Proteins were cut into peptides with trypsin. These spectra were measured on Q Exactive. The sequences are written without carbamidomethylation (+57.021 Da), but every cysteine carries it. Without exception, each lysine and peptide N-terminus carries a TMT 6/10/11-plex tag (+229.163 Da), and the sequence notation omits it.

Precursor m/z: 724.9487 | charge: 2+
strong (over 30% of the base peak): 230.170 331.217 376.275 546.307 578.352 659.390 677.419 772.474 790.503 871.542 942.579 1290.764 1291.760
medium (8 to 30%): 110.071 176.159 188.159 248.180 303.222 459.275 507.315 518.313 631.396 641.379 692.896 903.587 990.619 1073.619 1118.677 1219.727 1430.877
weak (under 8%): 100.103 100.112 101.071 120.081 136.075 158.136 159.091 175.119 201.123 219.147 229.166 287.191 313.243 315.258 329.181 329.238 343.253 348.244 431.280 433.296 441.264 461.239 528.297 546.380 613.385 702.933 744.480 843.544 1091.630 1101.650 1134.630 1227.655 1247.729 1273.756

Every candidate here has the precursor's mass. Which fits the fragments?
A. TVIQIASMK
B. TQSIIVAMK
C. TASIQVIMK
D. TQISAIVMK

Pick B, TQSIIVAMK.

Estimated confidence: very strong, 99%
What each peak is: y1 (376.28); y2 (507.32); y3 (578.35); y4 (677.42); y5 (790.50); y6 (903.59); y7 (990.62); y8 (1118.68); b1 (331.22); b2 (459.28); b3 (546.31); b4 (659.39); b5 (772.47); b6 (871.54); b7 (942.58); b8 (1073.62); y8-NH3 (1101.65); b2-H2O (441.26); b3-H2O (528.30); b4-H2O (641.38); a1 (303.22); a2 (431.28); a3 (518.31); a4 (631.40); a5 (744.48); a6 (843.54); int(SI) (201.12); int(QSI) (329.18); Imm-Q (101.07); intact tag (230.17)